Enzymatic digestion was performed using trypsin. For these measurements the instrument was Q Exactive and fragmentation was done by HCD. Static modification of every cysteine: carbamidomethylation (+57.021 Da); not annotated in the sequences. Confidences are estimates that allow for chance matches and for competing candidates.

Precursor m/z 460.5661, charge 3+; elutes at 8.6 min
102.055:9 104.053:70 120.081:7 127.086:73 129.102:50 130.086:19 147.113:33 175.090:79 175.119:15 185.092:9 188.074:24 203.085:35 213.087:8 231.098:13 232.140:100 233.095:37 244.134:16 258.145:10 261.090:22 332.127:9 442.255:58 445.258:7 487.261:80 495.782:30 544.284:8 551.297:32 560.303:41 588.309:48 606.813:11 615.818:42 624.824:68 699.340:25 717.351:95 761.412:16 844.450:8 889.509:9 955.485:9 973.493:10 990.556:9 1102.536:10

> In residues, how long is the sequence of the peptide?
Length: 11 residues.

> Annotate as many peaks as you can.
immonium E = 102.055, immonium M = 104.053, y1-H2O = 129.102, y1-NH3 = 130.086, y1 = 147.113, ET-H2O internal = 213.087, ET internal = 231.098, a2 = 233.095, y2-H2O = 258.145, b2 = 261.090, y7++ = 445.258, y8++ = 495.782, y9-H2O++ = 551.297, y9++ = 560.303, y10-H2O++ = 615.818, y10++ = 624.824, y6 = 761.412, y7 = 889.509, y8 = 990.556

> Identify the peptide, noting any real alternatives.
MEETKDRLTEK
Conf.: 99%
Other possibilities: none found

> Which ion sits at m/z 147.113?
Ion y1 is the peak at m/z 147.113: the last residue (K), charge 1+.

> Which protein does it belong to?
Protein FAM210A (FAM210A, Q96ND0), residues 247 to 257.

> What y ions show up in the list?
y1, y6, y7, y8, y9 and y10.

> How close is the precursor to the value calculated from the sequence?
Error in ppm: +0.2 (calculated m/z 460.5660).